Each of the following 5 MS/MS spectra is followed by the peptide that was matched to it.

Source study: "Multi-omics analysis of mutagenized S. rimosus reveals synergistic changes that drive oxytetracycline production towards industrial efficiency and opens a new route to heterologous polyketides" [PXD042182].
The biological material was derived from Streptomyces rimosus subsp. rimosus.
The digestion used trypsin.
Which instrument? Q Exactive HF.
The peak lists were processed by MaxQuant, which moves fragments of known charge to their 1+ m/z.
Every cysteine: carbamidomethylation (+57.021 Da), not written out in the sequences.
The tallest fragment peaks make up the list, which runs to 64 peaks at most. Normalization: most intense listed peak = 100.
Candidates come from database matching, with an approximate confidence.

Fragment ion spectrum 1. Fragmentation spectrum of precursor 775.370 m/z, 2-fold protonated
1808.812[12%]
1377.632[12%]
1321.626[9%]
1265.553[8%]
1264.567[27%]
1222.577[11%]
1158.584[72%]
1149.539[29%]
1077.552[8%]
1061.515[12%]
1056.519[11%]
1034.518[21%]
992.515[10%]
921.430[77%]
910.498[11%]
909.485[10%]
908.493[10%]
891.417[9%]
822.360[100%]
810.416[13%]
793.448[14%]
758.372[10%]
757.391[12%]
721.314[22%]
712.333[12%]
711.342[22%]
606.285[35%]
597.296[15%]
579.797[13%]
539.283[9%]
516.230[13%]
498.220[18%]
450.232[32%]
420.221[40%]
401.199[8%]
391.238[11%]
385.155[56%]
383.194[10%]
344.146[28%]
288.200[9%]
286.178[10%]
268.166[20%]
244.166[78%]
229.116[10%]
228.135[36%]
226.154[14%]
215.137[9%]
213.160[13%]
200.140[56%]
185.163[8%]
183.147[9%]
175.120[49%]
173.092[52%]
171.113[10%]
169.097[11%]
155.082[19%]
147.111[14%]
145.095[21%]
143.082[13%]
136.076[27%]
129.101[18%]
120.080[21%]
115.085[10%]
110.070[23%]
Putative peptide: TALDDLVTDADGTSR
Assignment confidence: near certain
Assignments:
1808.812[12%] [n/a]
1377.632[12%] [n/a]
1321.626[9%] [n/a]
1265.553[8%] [n/a]
1264.567[27%] [y12]
1222.577[11%] [n/a]
1158.584[72%] [n/a]
1149.539[29%] [y11]
1077.552[8%] [n/a]
1061.515[12%] [n/a]
1056.519[11%] [n/a]
1034.518[21%] [y10]
992.515[10%] [n/a]
921.430[77%] [y9]
910.498[11%] [n/a]
909.485[10%] [n/a]
908.493[10%] [n/a]
891.417[9%] [n/a]
822.360[100%] [y8]
810.416[13%] [n/a]
793.448[14%] [n/a]
758.372[10%] [n/a]
757.391[12%] [n/a]
721.314[22%] [y7]
712.333[12%] [n/a]
711.342[22%] [n/a]
606.285[35%] [y6]
597.296[15%] [n/a]
579.797[13%] [n/a]
539.283[9%] [n/a]
516.230[13%] [b5]
498.220[18%] [b5-H2O]
450.232[32%] [n/a]
420.221[40%] [y4]
401.199[8%] [n/a]
391.238[11%] [n/a]
385.155[56%] [n/a]
383.194[10%] [b4-H2O]
344.146[28%] [LDD internal]
288.200[9%] [n/a]
286.178[10%] [b3]
268.166[20%] [b3-H2O]
244.166[78%] [n/a]
229.116[10%] [n/a]
228.135[36%] [n/a]
226.154[14%] [n/a]
215.137[9%] [n/a]
213.160[13%] [LV internal]
200.140[56%] [n/a]
185.163[8%] [LV-CO internal]
183.147[9%] [n/a]
175.120[49%] [y1]
173.092[52%] [b2]
171.113[10%] [n/a]
169.097[11%] [n/a]
155.082[19%] [b2-H2O]
147.111[14%] [n/a]
145.095[21%] [a2]
143.082[13%] [n/a]
136.076[27%] [n/a]
129.101[18%] [n/a]
120.080[21%] [n/a]
115.085[10%] [n/a]
110.070[23%] [n/a]

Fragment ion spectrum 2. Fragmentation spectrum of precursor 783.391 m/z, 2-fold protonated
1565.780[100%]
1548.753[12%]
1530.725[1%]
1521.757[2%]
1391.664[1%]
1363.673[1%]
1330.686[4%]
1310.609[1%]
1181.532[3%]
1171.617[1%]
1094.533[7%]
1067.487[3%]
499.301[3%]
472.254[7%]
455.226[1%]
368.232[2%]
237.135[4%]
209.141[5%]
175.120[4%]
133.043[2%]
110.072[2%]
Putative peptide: RVTDMYTAENPLR
Assignment confidence: very likely
Assignments:
1565.780[100%] [precursor]
1548.753[12%] [n/a]
1530.725[1%] [n/a]
1521.757[2%] [n/a]
1391.664[1%] [b12]
1363.673[1%] [a12]
1330.686[4%] [n/a]
1310.609[1%] [y11]
1181.532[3%] [b10]
1171.617[1%] [n/a]
1094.533[7%] [y9]
1067.487[3%] [b9]
499.301[3%] [y4]
472.254[7%] [b4]
455.226[1%] [b4-NH3]
368.232[2%] [y3-NH3]
237.135[4%] [n/a]
209.141[5%] [n/a]
175.120[4%] [y1]
133.043[2%] [n/a]
110.072[2%] [n/a]

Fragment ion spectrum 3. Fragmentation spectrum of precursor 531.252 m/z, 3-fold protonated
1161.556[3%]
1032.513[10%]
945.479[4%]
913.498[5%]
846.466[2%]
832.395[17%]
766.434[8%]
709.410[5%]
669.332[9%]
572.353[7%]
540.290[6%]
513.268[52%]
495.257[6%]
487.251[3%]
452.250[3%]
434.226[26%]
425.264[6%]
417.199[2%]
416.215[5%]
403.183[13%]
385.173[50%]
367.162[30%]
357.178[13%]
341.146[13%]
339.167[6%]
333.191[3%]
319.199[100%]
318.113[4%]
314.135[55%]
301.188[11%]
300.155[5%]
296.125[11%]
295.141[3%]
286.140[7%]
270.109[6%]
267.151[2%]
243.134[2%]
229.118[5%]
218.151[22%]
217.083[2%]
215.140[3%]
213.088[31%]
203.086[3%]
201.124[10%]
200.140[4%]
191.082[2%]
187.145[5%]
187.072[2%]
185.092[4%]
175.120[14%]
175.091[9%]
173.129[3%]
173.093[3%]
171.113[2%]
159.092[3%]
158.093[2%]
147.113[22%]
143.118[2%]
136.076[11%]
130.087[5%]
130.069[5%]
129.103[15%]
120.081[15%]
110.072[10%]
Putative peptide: MADLESLYEDLHR
Assignment confidence: very likely
Assignments:
1161.556[3%] [y9]
1032.513[10%] [y8]
945.479[4%] [y7]
913.498[5%] [n/a]
846.466[2%] [n/a]
832.395[17%] [y6]
766.434[8%] [n/a]
709.410[5%] [n/a]
669.332[9%] [y5]
572.353[7%] [n/a]
540.290[6%] [y4]
513.268[52%] [n/a]
495.257[6%] [n/a]
487.251[3%] [n/a]
452.250[3%] [n/a]
434.226[26%] [n/a]
425.264[6%] [y3]
417.199[2%] [n/a]
416.215[5%] [n/a]
403.183[13%] [n/a]
385.173[50%] [n/a]
367.162[30%] [n/a]
357.178[13%] [n/a]
341.146[13%] [n/a]
339.167[6%] [n/a]
333.191[3%] [n/a]
319.199[100%] [n/a]
318.113[4%] [b3]
314.135[55%] [n/a]
301.188[11%] [n/a]
300.155[5%] [n/a]
296.125[11%] [n/a]
295.141[3%] [n/a]
286.140[7%] [n/a]
270.109[6%] [n/a]
267.151[2%] [n/a]
243.134[2%] [n/a]
229.118[5%] [n/a]
218.151[22%] [n/a]
217.083[2%] [n/a]
215.140[3%] [n/a]
213.088[31%] [n/a]
203.086[3%] [b2]
201.124[10%] [n/a]
200.140[4%] [n/a]
191.082[2%] [n/a]
187.145[5%] [n/a]
187.072[2%] [n/a]
185.092[4%] [n/a]
175.120[14%] [y1]
175.091[9%] [a2]
173.129[3%] [n/a]
173.093[3%] [n/a]
171.113[2%] [n/a]
159.092[3%] [n/a]
158.093[2%] [y1-NH3]
147.113[22%] [n/a]
143.118[2%] [n/a]
136.076[11%] [imm. Y]
130.087[5%] [n/a]
130.069[5%] [n/a]
129.103[15%] [n/a]
120.081[15%] [n/a]
110.072[10%] [imm. H]

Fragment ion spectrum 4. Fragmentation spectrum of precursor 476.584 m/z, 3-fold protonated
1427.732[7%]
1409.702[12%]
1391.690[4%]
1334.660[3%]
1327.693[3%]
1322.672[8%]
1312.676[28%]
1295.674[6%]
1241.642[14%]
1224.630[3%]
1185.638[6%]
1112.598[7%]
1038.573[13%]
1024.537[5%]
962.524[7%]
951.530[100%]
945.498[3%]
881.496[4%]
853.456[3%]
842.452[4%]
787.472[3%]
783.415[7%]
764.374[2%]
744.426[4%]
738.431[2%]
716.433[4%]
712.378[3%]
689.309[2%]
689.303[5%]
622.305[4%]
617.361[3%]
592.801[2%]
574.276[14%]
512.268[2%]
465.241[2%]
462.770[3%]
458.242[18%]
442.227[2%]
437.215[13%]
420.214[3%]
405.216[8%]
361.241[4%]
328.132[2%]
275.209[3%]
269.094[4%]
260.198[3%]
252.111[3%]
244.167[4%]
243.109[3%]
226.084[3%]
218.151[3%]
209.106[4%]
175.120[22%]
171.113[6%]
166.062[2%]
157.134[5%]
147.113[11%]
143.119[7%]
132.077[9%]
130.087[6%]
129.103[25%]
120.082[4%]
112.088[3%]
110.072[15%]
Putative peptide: NQFGGHAVENVKK
Assignment confidence: near certain
Assignments:
1427.732[7%] [n/a]
1409.702[12%] [n/a]
1391.690[4%] [n/a]
1334.660[3%] [n/a]
1327.693[3%] [n/a]
1322.672[8%] [n/a]
1312.676[28%] [n/a]
1295.674[6%] [n/a]
1241.642[14%] [n/a]
1224.630[3%] [n/a]
1185.638[6%] [y11]
1112.598[7%] [n/a]
1038.573[13%] [y10]
1024.537[5%] [n/a]
962.524[7%] [n/a]
951.530[100%] [n/a]
945.498[3%] [n/a]
881.496[4%] [n/a]
853.456[3%] [n/a]
842.452[4%] [n/a]
787.472[3%] [y7]
783.415[7%] [n/a]
764.374[2%] [n/a]
744.426[4%] [n/a]
738.431[2%] [n/a]
716.433[4%] [y6]
712.378[3%] [n/a]
689.309[2%] [n/a]
689.303[5%] [n/a]
622.305[4%] [n/a]
617.361[3%] [y5]
592.801[2%] [n/a]
574.276[14%] [n/a]
512.268[2%] [n/a]
465.241[2%] [n/a]
462.770[3%] [y8^2]
458.242[18%] [n/a]
442.227[2%] [n/a]
437.215[13%] [n/a]
420.214[3%] [n/a]
405.216[8%] [n/a]
361.241[4%] [n/a]
328.132[2%] [n/a]
275.209[3%] [y2]
269.094[4%] [n/a]
260.198[3%] [n/a]
252.111[3%] [n/a]
244.167[4%] [n/a]
243.109[3%] [b2]
226.084[3%] [b2-NH3]
218.151[3%] [n/a]
209.106[4%] [n/a]
175.120[22%] [n/a]
171.113[6%] [n/a]
166.062[2%] [n/a]
157.134[5%] [n/a]
147.113[11%] [y1]
143.119[7%] [n/a]
132.077[9%] [n/a]
130.087[6%] [y1-NH3]
129.103[25%] [y1-H2O]
120.082[4%] [imm. F]
112.088[3%] [n/a]
110.072[15%] [imm. H]

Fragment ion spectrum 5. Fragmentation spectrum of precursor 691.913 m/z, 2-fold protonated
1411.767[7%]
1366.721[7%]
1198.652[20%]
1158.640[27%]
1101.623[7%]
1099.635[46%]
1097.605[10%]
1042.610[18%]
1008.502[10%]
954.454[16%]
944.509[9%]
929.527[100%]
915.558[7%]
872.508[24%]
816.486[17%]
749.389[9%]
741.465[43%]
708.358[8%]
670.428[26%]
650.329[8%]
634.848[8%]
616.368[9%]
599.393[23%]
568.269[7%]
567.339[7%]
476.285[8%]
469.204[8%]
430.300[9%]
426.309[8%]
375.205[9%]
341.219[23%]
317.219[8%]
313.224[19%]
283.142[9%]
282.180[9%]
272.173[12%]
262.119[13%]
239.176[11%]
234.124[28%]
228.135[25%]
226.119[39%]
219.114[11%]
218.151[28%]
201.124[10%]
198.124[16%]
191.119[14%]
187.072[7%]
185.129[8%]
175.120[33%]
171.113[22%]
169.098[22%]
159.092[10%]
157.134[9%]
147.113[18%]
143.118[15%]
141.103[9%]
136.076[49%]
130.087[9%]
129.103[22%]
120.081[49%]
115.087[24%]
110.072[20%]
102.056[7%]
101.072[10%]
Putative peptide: IGIGLGMAAPTILR
Assignment confidence: near certain
Assignments:
1411.767[7%] [n/a]
1366.721[7%] [n/a]
1198.652[20%] [n/a]
1158.640[27%] [n/a]
1101.623[7%] [n/a]
1099.635[46%] [y11]
1097.605[10%] [n/a]
1042.610[18%] [y10]
1008.502[10%] [n/a]
954.454[16%] [n/a]
944.509[9%] [n/a]
929.527[100%] [y9]
915.558[7%] [n/a]
872.508[24%] [y8]
816.486[17%] [n/a]
749.389[9%] [n/a]
741.465[43%] [y7]
708.358[8%] [n/a]
670.428[26%] [y6]
650.329[8%] [n/a]
634.848[8%] [n/a]
616.368[9%] [n/a]
599.393[23%] [y5]
568.269[7%] [n/a]
567.339[7%] [n/a]
476.285[8%] [n/a]
469.204[8%] [n/a]
430.300[9%] [n/a]
426.309[8%] [n/a]
375.205[9%] [n/a]
341.219[23%] [b4]
317.219[8%] [n/a]
313.224[19%] [a4]
283.142[9%] [n/a]
282.180[9%] [n/a]
272.173[12%] [n/a]
262.119[13%] [n/a]
239.176[11%] [n/a]
234.124[28%] [n/a]
228.135[25%] [GIG internal]
226.119[39%] [n/a]
219.114[11%] [n/a]
218.151[28%] [n/a]
201.124[10%] [n/a]
198.124[16%] [n/a]
191.119[14%] [n/a]
187.072[7%] [n/a]
185.129[8%] [n/a]
175.120[33%] [y1]
171.113[22%] [b2]
169.098[22%] [n/a]
159.092[10%] [n/a]
157.134[9%] [n/a]
147.113[18%] [n/a]
143.118[15%] [a2]
141.103[9%] [n/a]
136.076[49%] [n/a]
130.087[9%] [n/a]
129.103[22%] [n/a]
120.081[49%] [n/a]
115.087[24%] [n/a]
110.072[20%] [n/a]
102.056[7%] [n/a]
101.072[10%] [n/a]